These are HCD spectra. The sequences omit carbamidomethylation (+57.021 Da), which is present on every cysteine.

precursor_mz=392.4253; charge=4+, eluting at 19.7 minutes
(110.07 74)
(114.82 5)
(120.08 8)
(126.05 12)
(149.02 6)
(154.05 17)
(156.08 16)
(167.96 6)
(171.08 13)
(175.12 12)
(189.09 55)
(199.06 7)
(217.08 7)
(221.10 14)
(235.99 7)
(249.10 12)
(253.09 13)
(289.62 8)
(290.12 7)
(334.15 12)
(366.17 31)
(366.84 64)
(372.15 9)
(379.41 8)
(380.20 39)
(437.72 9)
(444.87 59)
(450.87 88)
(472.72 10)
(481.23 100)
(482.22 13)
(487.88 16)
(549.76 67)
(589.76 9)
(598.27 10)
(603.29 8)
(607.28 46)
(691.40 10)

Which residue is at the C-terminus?
Arginine (R)

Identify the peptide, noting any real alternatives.
SEHN[+0.9840]HSDRNWQR
How sure: 0.99
Other possibilities: nothing close

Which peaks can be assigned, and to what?
175.12  y1
380.20  y5(2+)
437.72  y6(2+)
481.23  y7(2+)
549.76  y8(2+)
366.84  y8(3+)
607.28  y9(2+)
450.87  y10(3+)
217.08  b2
472.72  y7-NH3(2+)
598.27  y9-H2O(2+)
189.09  a2
253.09  internal HN[+0.9840]
110.07  immonium H

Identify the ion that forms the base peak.
m/z 481.23, ion y7(2+), the last 7 residues (SDRNWQR), charge 2+.